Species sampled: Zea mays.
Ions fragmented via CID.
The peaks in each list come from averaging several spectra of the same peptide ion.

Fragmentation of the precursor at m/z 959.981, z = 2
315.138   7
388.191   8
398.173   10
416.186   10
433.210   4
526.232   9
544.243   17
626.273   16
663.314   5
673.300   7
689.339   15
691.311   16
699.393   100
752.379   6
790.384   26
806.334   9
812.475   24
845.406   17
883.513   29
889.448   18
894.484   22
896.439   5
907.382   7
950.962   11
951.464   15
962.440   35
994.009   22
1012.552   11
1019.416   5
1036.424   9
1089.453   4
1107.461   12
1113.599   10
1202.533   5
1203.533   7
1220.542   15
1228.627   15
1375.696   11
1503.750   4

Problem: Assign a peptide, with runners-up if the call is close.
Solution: GATWQFDTEALPNDLIK
Estimated confidence: high, 99%

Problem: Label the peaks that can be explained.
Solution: 699.393 [y6] | 812.475 [y7] | 883.513 [y8] | 1012.552 [y9] | 1113.599 [y10] | 1228.627 [y11] | 1375.696 [y12] | 1503.750 [y13] | 752.379 [y13++] | 416.186 [b4] | 544.243 [b5] | 691.311 [b6] | 806.334 [b7] | 907.382 [b8] | 1036.424 [b9] | 1107.461 [b10] | 1220.542 [b11] | 398.173 [b4-H2O] | 526.232 [b5-H2O] | 673.300 [b6-H2O] | 1089.453 [b10-H2O] | 1202.533 [b11-H2O] | 388.191 [a4] | 663.314 [a6] | 950.962 [parent-H2O++] | 315.138 [internal WQ] | 951.464 [parent-H2O++ isotope] | 1203.533 [b11-H2O isotope]

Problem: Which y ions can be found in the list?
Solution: y6, y7, y8, y9, y10, y11, y12 and y13.

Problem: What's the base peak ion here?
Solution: The ion y6 accounts for m/z 699.393: the last 6 residues (PNDLIK), charge 1+.